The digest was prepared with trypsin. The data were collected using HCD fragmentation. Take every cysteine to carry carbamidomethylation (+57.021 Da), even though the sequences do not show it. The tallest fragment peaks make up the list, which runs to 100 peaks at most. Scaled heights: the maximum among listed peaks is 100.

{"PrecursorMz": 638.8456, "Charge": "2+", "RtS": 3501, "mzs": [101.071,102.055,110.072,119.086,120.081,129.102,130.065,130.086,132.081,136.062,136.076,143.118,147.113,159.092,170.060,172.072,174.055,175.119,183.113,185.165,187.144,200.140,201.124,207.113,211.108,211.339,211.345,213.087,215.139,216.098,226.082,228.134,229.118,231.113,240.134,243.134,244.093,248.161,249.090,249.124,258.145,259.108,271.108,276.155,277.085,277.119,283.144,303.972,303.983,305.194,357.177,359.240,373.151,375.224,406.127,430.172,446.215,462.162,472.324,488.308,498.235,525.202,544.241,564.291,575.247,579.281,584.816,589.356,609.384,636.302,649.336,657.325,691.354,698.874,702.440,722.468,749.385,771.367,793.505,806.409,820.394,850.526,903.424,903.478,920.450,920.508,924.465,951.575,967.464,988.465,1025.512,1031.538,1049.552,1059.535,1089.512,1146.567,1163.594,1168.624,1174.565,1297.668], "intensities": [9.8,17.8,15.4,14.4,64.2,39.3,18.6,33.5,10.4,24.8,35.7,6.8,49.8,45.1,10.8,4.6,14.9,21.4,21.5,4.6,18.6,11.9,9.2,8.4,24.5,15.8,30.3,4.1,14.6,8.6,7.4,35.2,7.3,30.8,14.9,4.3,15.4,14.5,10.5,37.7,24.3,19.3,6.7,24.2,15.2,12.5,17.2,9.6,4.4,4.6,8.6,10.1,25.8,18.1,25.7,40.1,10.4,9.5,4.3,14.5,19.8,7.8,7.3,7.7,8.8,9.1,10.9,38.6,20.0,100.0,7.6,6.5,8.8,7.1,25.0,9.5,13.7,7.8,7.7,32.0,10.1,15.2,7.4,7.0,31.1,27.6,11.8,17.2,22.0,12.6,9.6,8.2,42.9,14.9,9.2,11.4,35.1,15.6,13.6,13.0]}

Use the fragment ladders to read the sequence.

For precursor m/z 638.8456 and charge 2+: neutral mass 1275.677 Da.

y series | from C-terminus | start H2O + H+ (19.018):
y1 147.113: +128.095 = K
y2 276.155: +129.042 = E
y3 375.224: +99.069 = V
y4 488.308: +113.084 = L/I
y5 589.356: +101.048 = T
y6 702.440: +113.084 = L/I
y? 920.508: +218.068 = possibly A + M(+15.99), or M + S (order not shown)
y? 1049.552: +129.044 = E
y? 1163.594: +114.042 = N
Step from the last y ion to MH+: 113.09 = L/I

b ladder from the N-terminus, baseline proton = 1.007:
b2 228.134: +227.127 = possibly A + R, or L/I + N, or Q + V (order not shown)
b3 357.177: +129.043 = E
b? 575.247: +218.070 = possibly A + M(+15.99), or M + S (order not shown)

What the steps support is LNE(218.070 Da)LTLVEK; they leave the rest open. I and L are not distinguished.

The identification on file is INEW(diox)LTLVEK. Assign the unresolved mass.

Gap 218.070 -> W(diox) (218.069)
The whole peptide comes to 1275.671 Da, against 1275.677 measured.

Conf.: strong, 90%
Fragment annotation:
Imm-E	102.055
y(1)-H2O	129.102
y(1)-NH3	130.086
y(1)	147.113
Imm-W	159.092
a(2)	200.140
b(2)-NH3	211.108
b(2)	228.134
y(2)-H2O	258.145
y(2)	276.155
b(3)	357.177
y(3)	375.224
internal NEW(diox)	462.162
y(4)	488.308
b(4)	575.247
y(5)	589.356
y(6)	702.440
b(6)-H2O	771.367
y(7)-NH3	903.478
y(7)	920.508
y(8)-H2O	1031.538
y(8)	1049.552
y(9)-NH3	1146.567
y(9)	1163.594